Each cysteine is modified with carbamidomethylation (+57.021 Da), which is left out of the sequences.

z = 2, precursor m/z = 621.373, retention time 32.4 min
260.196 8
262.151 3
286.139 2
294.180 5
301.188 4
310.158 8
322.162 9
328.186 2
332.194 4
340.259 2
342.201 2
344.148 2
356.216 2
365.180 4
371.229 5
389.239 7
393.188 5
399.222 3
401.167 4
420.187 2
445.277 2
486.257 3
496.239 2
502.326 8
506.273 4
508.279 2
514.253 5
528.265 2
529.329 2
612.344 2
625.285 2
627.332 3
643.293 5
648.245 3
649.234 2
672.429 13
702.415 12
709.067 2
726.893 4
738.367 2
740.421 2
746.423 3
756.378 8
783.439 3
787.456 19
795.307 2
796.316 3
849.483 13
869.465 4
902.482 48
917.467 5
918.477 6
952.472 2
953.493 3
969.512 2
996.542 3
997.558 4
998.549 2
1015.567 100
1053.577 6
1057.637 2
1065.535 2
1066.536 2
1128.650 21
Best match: ILLDDGLLELK
Probability correct: 99%
Also possible: none found
Modified residues: none
Formula: C57H100N12O18
Bond coverage: 9 of 10
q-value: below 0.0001
Residues whose order the peaks leave open: L10-K11
Peaks accounted for:
y2 260.196
internal-DGL 286.139
b3 340.259
internal-LLD 342.201
internal-LLE 356.216
y3-H2O 371.229
y3 389.239
internal-DGLL 399.222
internal-LDDG 401.167
y4 502.326
b6 627.332
y6 672.429
b7 740.421
y7 787.456
y8 902.482
y9-H2O 997.558
y9-NH3 998.549
y9 1015.567
y10 1128.650
Probable co-eluting peptide: TSGFFGSLLGAGK [z=2] - y4 332.194, y5 445.277, y8 702.415, y9 849.483, y11 1053.577

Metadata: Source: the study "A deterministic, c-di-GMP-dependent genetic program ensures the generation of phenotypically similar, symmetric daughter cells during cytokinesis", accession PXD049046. Biological source: Myxococcus xanthus. Conditions of this sample: material: cells; treatment: biotin 100 µM and cephalexin 35 µg/ml; time: 4 h; medium: 1% CTT liquid medium; extract: streptavidin enrichment of biotinylated proteins, on-bead tryptic digest. Peptides were generated by digestion with trypsin. Spectra were acquired by HCD fragmentation; the instrument was Orbitrap Exploris 480.